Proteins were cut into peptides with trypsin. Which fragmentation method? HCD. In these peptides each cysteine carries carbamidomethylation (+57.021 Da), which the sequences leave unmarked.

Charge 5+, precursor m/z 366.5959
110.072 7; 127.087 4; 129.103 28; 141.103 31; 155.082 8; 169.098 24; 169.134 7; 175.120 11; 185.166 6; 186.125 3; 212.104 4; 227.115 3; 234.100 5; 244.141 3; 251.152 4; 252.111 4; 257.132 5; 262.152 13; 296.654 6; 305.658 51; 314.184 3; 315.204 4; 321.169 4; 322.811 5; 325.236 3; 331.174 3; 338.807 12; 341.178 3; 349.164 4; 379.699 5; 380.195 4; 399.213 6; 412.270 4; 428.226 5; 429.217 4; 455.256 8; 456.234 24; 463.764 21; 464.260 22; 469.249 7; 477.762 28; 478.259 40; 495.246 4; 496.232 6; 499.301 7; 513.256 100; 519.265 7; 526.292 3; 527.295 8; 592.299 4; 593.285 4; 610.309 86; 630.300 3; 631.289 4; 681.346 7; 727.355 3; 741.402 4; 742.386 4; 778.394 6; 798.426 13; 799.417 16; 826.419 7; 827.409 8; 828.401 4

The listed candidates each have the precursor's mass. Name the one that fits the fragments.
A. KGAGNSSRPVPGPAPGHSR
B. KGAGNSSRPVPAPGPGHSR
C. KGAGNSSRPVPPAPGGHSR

Best fit: C

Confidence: 90%
Interpreted peaks: imm. H = 110.072, int. PG-CO = 127.087, int. PG = 155.082, b2-NH3 = 169.098, y1 = 175.120, b2 = 186.125, int. PGG = 212.104, y2-H2O = 244.141, int. GGH = 252.111, y5 2+ = 257.132, y2 = 262.152, y6-H2O 2+ = 296.654, y6 2+ = 305.658, b4 = 314.184, int. SSR = 331.174, y7 2+ = 341.178, int. PGGH = 349.164, b8 2+ = 379.699, int. PAPGG = 380.195, y3 = 399.213, b5 = 428.226, y4 = 456.234, b10-NH3 2+ = 469.249, b10 2+ = 477.762, y5-H2O = 495.246, y5-NH3 = 496.232, y5 = 513.256, b11 2+ = 526.292, y6-H2O = 592.299, y6-NH3 = 593.285, y6 = 610.309, y7 = 681.346, y8 = 778.394